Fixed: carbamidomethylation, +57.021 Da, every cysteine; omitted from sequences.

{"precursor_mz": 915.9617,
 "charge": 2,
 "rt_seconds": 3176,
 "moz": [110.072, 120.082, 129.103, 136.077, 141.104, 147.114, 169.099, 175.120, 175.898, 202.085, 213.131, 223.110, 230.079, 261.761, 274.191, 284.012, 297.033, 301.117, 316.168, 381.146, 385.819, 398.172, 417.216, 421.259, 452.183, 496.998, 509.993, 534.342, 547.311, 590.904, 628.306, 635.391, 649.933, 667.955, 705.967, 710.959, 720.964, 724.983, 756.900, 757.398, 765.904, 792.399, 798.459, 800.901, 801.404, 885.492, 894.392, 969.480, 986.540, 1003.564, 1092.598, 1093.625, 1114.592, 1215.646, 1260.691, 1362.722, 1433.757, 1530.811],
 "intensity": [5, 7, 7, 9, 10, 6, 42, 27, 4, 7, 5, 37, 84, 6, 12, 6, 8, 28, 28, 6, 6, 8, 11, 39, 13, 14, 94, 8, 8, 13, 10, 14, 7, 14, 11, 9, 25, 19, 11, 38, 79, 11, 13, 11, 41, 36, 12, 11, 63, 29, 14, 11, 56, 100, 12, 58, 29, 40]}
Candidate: DNAPAFTQTSYTLFVR
Est. probability: 99%
Alternatives: none in contention
Modified residues: none
Calculated monoisotopic mass: 1829.8948 Da
Matched intensity: 65%
Fragment annotation:
| m/z | ion |
|---|---|
| 1215.65 | y10+ |
| 230.08 | b2+ |
| 765.90 | y13++ |
| 986.54 | y8+ |
| 1362.72 | y11+ |
| 1114.59 | y9+ |
| 169.10 | int AP |
| 1530.81 | y13+ |
| 421.26 | y3+ |
| 757.40 | y13-NH3++ |
| 885.49 | y7+ |
| 1433.76 | y12+ |
| 301.12 | b3+ |
| 316.17 | int PAF |
| 175.12 | y1+ |
| 635.39 | y5+ |
| 452.18 | b5-NH3+ |
| 798.46 | y6+ |
| 274.19 | y2+ |
| 756.90 | y13-H2O++ |
| 417.22 | int PAFT |
| 141.10 | int AP-CO |
| 136.08 | Y immonium |
| 398.17 | b4+ |
| 534.34 | y4+ |
| 120.08 | F immonium |
| 202.09 | a2+ |
| 381.15 | b4-NH3+ |

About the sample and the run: Organism(s): Homo sapiens. Fragmentation method: HCD.